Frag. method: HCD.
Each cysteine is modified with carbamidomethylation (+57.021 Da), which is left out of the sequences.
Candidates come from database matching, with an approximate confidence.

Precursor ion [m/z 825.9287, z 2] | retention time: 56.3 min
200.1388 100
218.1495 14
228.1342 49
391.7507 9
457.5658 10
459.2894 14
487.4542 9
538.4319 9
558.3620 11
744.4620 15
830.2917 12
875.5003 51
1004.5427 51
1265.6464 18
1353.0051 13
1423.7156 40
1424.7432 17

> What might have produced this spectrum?
NIGTNFEMSVVQLAK 0.99

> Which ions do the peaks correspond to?
a(2) at 200.1388, y(8) at 875.5003, y(9) at 1004.5427, b(2) at 228.1342, y(13) at 1423.7156, y(11) at 1265.6464, y(7) at 744.4620, y(4) at 459.2894, y(2) at 218.1495, y(5) at 558.3620

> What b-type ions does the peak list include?
b2.